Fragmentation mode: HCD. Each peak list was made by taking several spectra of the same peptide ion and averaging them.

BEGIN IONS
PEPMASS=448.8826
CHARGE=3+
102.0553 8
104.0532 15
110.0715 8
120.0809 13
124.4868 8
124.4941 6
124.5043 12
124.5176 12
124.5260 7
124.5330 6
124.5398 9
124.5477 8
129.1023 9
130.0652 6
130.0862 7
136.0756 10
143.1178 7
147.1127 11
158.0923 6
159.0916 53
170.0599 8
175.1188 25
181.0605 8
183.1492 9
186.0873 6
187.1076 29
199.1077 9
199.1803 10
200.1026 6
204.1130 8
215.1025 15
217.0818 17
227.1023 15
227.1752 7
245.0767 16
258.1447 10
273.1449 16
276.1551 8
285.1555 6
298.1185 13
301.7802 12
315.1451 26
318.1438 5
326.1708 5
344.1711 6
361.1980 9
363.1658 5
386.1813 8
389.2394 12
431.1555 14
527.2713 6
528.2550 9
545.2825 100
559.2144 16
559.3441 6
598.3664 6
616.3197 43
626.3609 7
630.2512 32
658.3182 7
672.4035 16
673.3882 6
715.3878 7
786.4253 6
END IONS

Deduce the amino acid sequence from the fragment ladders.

The neutral mass of the precursor (m/z 448.8826, 3+) is 1343.626 Da.

Beginning at water plus a proton (19.018), read the y ions from the C-terminus:
y1 175.1188: +156.1010 = R
y2 361.1980: +186.0792 = W
y4 545.2825: +184.0845 = possibly P + S
y5 616.3197: +71.0372 = A
y6 715.3878: +99.0681 = V
y7 786.4253: +71.0375 = A
What is left from the last y ion to MH+: 558.21 = a gap, left open

b-ion series, N-terminus onward, starting at 1.007 (a proton):
b2 245.0767: +244.0694 = possibly D + E, or M(+15.99) + P
b3 431.1555: +186.0788 = W
b4 559.2144: +128.0589 = Q
b5 630.2512: +71.0368 = A

The steps fix [244.0694 Da]WQAVA[184.0845 Da]WR, where a mass stands for residues that they leave open.

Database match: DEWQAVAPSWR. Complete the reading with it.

The gap of 244.0694 is DE, calculated 244.070.
The gap of 184.0845 is PS, calculated 184.085.
The whole peptide comes to 1343.626 Da, against 1343.626 measured.

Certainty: 99%
Assignments: 102.0553 immonium E, 158.0923 y1-17, 159.0916 immonium W, 175.1188 y1, 200.1026 int. QA, 217.0818 a2, 245.0767 b2, 273.1449 y4^2, 315.1451 int. WQ, 344.1711 y2-17, 361.1980 y2, 386.1813 int. WQA, 431.1555 b3, 527.2713 y4-18, 528.2550 y4-17, 545.2825 y4, 559.2144 b4, 616.3197 y5, 630.2512 b5, 715.3878 y6, 786.4253 y7